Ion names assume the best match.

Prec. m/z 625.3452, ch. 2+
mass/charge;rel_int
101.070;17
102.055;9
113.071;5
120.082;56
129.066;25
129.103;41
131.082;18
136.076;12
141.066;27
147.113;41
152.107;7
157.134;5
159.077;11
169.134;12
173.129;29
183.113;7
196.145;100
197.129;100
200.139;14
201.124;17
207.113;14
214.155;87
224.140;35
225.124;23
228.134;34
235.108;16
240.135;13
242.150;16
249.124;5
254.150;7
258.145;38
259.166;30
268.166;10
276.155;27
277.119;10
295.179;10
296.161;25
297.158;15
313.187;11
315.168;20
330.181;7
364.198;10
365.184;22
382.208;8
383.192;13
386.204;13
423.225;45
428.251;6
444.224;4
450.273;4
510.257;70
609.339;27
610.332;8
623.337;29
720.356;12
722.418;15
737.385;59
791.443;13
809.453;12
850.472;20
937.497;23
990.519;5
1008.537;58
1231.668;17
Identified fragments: 147.11 -> y1 +K | 276.16 -> y2 +E | 423.23 -> y3 +F | 510.26 -> y4 +S | 623.34 -> y5 +L | 737.39 -> y6 +N | 850.47 -> y7 +L | 937.50 -> y8 +S | 1008.54 -> y9 +A | 242.15 -> b2 +QL | 313.19 -> b3 +A | 129.10 -> y1-H2O | 258.15 -> y2-H2O | 720.36 -> y6-NH3 | 990.52 -> y9-H2O | 224.14 -> b2-H2O | 225.12 -> b2-NH3 | 295.18 -> b3-H2O | 296.16 -> b3-NH3 | 382.21 -> b4-H2O | 383.19 -> b4-NH3 | 609.34 -> b6-H2O | 722.42 -> b7-H2O | 809.45 -> b8-H2O | 101.07 -> a1 | 214.16 -> a2 | 131.08 -> internal-AS-CO | 141.07 -> internal-AS-H2O | 159.08 -> internal-AS | 173.13 -> internal-SL-CO | 183.11 -> internal-SL-H2O | 200.14 -> internal-LN-CO | 201.12 -> internal-SL | 207.11 -> internal-SF-CO | 228.13 -> internal-LN | 235.11 -> internal-SF | 249.12 -> internal-FE-CO | 277.12 -> internal-FE | 297.16 -> internal-SLN-H2O | 315.17 -> internal-SLN | 386.20 -> internal-ASLN | 428.25 -> internal-SLNL | 102.06 -> imm(E) | 120.08 -> imm(F)
Best hit: QLASLNLSFEK 99%
Formula: C56H92N14O18
Theoretical neutral mass: 1248.6714 Da
Precursor mass error: +3.6 ppm
Intensity explained: 73%
Bond coverage: 9 of 10
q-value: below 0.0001
Protein match: FprA family A-type flavoprotein (FUT82_10555, A0AAE6IUG6)
Residues whose order the peaks leave open: Q1-L2

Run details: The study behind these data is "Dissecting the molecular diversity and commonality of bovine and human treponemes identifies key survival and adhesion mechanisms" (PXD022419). The sample: material: cell pellet. Proteins were digested with trypsin. Spectra were acquired on Q Exactive.